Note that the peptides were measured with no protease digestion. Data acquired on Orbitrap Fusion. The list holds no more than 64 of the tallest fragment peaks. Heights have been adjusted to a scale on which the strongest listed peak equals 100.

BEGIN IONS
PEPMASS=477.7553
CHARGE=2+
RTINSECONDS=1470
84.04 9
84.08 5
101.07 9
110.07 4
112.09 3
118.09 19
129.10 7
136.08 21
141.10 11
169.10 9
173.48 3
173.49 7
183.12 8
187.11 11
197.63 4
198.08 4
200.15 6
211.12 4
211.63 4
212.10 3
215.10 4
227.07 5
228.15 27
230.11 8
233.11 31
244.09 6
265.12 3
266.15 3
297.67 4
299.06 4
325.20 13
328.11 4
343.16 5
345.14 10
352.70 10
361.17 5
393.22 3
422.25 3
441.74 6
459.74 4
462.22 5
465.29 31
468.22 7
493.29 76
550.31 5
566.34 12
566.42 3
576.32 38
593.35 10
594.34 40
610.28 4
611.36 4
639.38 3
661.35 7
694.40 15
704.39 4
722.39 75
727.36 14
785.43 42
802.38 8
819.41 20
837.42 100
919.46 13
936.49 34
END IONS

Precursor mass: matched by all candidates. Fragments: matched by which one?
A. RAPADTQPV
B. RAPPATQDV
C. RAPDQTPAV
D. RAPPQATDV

Option B. Match counts for b and y ions: 5 for A, 14 for B, 5 for C and 10 for D.

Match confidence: 0.99
Assignments:
118.09,y1+ +V
233.11,y2+ +D
361.17,y3+ +Q
462.22,y4+ +T
727.36,y7+ +PPA
228.15,b2+ +RA
325.20,b3+ +P
422.25,b4+ +P
211.63,b4++
493.29,b5+ +A
594.34,b6+ +T
297.67,b6++
722.39,b7+ +Q
837.42,b8+ +D
215.10,y2-H2O+
343.16,y3-H2O+
211.12,b2-NH3+
576.32,b6-H2O+
704.39,b7-H2O+
352.70,b7-H2O++
819.41,b8-H2O+
200.15,a2+
465.29,a5+
566.34,a6+
694.40,a7+
141.10,internal AP-CO
169.10,internal AP
212.10,internal TQ-H2O
230.11,internal TQ
244.09,internal QD
266.15,internal APP
345.14,internal TQD
610.28,internal PPATQD
84.04,Imm-Q-NH3
101.07,Imm-Q
112.09,Imm-R-NH3